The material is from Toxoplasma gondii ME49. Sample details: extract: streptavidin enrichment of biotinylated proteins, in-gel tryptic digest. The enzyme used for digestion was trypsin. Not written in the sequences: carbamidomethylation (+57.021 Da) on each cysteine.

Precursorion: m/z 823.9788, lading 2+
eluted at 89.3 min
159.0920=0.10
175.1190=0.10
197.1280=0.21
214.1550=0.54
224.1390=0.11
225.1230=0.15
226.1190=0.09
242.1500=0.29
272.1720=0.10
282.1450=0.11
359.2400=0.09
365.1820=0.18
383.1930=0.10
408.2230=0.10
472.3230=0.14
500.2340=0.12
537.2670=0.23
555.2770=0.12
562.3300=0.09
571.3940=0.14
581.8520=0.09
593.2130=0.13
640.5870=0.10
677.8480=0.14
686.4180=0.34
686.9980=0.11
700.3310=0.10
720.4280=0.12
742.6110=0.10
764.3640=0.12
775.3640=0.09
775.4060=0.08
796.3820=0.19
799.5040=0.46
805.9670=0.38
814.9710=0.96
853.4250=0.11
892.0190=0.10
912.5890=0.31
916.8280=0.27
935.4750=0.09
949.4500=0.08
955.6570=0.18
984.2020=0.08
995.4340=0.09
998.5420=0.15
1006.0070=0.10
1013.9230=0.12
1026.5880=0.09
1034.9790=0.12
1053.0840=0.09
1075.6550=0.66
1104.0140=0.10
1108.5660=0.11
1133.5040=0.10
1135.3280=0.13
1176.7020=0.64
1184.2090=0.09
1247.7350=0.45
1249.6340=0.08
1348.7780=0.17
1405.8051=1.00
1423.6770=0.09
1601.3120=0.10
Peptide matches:
- QLGTATYLIDVLALR: 99%
Mods: none
Formula: C75H127N19O22
Precursor error: +1.7 ppm
Matched intensity: 56%
Cleavages seen: 12 of 14
Stretches of unproven order: Q1-L2, A13-L14
Ions assigned: [(175.1190, "y1"), (359.2400, "y3"), (472.3230, "y4"), (571.3940, "y5"), (686.4180, "y6"), (799.5040, "y7"), (912.5890, "y8"), (1075.6550, "y9"), (1176.7020, "y10"), (1247.7350, "y11"), (1348.7780, "y12"), (1405.8051, "y13"), (242.1500, "b2"), (224.1390, "b2-H2O"), (225.1230, "b2-NH3"), (282.1450, "b3-NH3"), (383.1930, "b4-NH3"), (555.2770, "b6-NH3"), (214.1550, "a2"), (814.9710, "p-H2O++")]